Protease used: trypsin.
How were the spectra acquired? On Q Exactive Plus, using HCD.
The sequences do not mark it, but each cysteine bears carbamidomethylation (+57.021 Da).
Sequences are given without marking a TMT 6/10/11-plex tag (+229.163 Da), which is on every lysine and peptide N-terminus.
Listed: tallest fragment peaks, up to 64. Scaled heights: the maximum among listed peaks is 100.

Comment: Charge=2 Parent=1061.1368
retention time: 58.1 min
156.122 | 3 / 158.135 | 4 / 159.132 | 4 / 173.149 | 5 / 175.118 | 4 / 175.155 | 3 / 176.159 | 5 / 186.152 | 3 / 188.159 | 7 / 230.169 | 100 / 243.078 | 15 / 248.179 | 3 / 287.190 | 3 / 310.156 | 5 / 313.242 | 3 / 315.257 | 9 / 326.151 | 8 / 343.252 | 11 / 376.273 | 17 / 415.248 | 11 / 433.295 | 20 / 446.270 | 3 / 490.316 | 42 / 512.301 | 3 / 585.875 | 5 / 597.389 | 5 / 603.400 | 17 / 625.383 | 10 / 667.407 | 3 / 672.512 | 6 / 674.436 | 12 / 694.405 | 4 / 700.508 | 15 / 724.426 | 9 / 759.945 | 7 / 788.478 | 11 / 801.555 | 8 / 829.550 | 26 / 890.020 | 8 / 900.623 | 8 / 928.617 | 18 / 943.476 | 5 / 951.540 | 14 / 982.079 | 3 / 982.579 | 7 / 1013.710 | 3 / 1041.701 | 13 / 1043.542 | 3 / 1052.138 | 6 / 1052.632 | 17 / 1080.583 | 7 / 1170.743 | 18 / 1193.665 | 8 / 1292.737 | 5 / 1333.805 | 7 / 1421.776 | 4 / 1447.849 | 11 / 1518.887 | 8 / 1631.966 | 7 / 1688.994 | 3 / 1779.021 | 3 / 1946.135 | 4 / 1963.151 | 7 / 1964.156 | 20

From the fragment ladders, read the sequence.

The precursor at m/z 1061.1368, charge 2+, has a neutral mass of 2120.259 Da.

Reading from the C-terminal end, the y series starts at water plus a proton (19.018):
y1 376.273: +357.255 = K(+229.16)
y2 433.295: +57.022 = G
y3 490.316: +57.021 = G
y4 603.400: +113.084 = L/I
y5 674.436: +71.036 = A
y6 788.478: +114.042 = N
y7 951.540: +163.062 = Y
y8 1080.583: +129.043 = E
y9 1193.665: +113.082 = L/I
y10 1292.737: +99.072 = V
y11 1421.776: +129.039 = E
y12 1779.021: +357.245 = K(+229.16)
The gap from the last y ion to the whole peptide (MH+) is 342.25, which corresponds to L/I with the terminal +229.16

b ions, from the N-terminus, starting at a proton (1.007):
b1 343.252: +342.245 = L/I with the terminal +229.16
b2 700.508: +357.256 = K(+229.16)
b3 829.550: +129.042 = E
b4 928.617: +99.067 = V
b5 1041.701: +113.084 = L/I
b6 1170.743: +129.042 = E
b7 1333.805: +163.062 = Y
b8 1447.849: +114.044 = N
b9 1518.887: +71.038 = A
b10 1631.966: +113.079 = L/I
b11 1688.994: +57.028 = G
MH+ less water exceeds the last b ion by 414.26, corresponding to a mass that would fit G + K(+229.16)

LKEVLEYNALGGK is the matched peptide, and its calculated mass is 2120.281 Da. The ladders do not distinguish L from I.

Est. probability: 0.90
Annotated peaks: 230.169 -> tag ion; 315.257 -> a(1); 343.252 -> b(1); 376.273 -> y(1); 433.295 -> y(2); 490.316 -> y(3); 585.875 -> b(6)^2+; 603.400 -> y(4); 667.407 -> b(7)^2+; 672.512 -> a(2); 674.436 -> y(5); 700.508 -> b(2); 724.426 -> b(8)^2+; 759.945 -> b(9)^2+; 788.478 -> y(6); 801.555 -> a(3); 829.550 -> b(3); 890.020 -> y(12)^2+; 900.623 -> a(4); 928.617 -> b(4); 951.540 -> y(7); 1013.710 -> a(5); 1041.701 -> b(5); 1052.138 -> precursor-H2O^2+; 1052.632 -> precursor-NH3^2+; 1080.583 -> y(8); 1170.743 -> b(6); 1193.665 -> y(9); 1292.737 -> y(10); 1333.805 -> b(7); 1421.776 -> y(11); 1447.849 -> b(8); 1518.887 -> b(9); 1631.966 -> b(10); 1688.994 -> b(11); 1779.021 -> y(12)